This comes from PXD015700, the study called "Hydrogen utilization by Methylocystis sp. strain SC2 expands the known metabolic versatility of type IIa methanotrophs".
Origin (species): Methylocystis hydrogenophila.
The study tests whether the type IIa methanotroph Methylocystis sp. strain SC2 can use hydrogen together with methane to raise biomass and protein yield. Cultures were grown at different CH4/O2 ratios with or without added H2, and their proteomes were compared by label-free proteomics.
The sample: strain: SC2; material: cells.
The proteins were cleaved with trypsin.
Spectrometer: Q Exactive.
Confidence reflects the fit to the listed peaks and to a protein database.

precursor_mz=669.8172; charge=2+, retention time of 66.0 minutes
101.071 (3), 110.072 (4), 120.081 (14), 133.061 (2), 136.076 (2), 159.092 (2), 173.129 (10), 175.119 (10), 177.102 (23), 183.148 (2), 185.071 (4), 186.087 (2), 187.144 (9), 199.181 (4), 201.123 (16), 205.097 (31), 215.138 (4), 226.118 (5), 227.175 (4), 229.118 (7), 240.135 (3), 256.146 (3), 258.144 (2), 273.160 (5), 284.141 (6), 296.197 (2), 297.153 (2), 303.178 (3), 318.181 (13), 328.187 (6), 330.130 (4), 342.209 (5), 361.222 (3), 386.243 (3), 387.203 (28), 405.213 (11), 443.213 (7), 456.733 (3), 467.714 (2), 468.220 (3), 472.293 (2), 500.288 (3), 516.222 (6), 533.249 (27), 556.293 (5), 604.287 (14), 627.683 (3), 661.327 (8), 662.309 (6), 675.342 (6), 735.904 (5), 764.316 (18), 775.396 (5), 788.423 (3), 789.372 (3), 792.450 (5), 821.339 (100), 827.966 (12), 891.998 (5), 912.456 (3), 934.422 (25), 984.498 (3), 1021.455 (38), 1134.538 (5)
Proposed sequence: GFLSIGC[Carbamidomethyl]APC[Carbamidomethyl]TR
Estimated probability: 0.99
Precursor error: -1.6 ppm
Explained intensity: 69%
Cleavages seen: 8 of 11
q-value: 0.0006
Assignments: 120.08: F immonium, 173.13: internal LS-CO, 175.12: y1+, 177.10: a2+, 201.12: internal LS, 205.10: b2+, 240.14: internal SIG-H2O, 258.14: internal SIG, 318.18: b3+, 387.20: b4-H2O+, 405.21: b4+, 467.71: y8++, 468.22: y8++ M+1, 500.29: b5-H2O+, 516.22: y4-NH3+, 533.25: y4+, 604.29: y5+, 764.32: y6+, 821.34: y7+, 934.42: y8+, 1021.46: y9+, 1134.54: y10+